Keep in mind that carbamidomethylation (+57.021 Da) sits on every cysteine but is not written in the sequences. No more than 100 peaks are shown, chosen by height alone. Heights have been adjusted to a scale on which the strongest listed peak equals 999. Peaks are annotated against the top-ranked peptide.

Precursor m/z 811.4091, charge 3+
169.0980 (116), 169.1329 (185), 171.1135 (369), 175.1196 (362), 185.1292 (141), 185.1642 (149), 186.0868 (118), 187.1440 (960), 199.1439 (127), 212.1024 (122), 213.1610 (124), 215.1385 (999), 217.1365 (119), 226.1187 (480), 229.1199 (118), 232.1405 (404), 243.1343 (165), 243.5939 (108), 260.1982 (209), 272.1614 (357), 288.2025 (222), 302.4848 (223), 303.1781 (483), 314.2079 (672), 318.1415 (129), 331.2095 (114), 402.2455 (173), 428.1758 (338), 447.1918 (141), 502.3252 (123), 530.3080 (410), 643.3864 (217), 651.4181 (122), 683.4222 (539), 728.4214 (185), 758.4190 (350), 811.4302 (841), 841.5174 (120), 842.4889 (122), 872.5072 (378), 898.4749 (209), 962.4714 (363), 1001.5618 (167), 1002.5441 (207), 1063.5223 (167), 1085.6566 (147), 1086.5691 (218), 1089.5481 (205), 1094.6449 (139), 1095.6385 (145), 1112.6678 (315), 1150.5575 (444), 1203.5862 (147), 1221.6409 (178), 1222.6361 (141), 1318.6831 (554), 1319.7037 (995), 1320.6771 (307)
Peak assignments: 175.1196 -> y1 +R; 232.1405 -> y2 +G; 303.1781 -> y3 +A; 402.2455 -> y4 +V; 530.3080 -> y5 +Q; 643.3864 -> y6 +I; 758.4190 -> y7 +D; 962.4714 -> y9 +GM[Oxidation]; 1063.5223 -> y10 +T; 1150.5575 -> y11 +S; 215.1385 -> b2 +TL; 314.2079 -> b3 +V; 898.4749 -> y9-CH4SO; 187.1440 -> a2; 428.1758 -> int(DPQS)
Sequence: TLVVDLDPQSDVSTGM[Oxidation]DIQVAGR
Estimated probability: 90%
Modifications: oxidation on M16
Share of listed intensity explained: 39%
Cleavages seen: 12 of 22
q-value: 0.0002
Measured neutral mass: 2431.205 Da
Stretches of unproven order: T1-L2, V4-V12, G15-M16

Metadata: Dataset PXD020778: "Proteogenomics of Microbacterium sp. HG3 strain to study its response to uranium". The sample analysed here came from Microbacterium sp. The sample: strain: HG3. Digestion protease: trypsin. The instrument used was Q Exactive HF.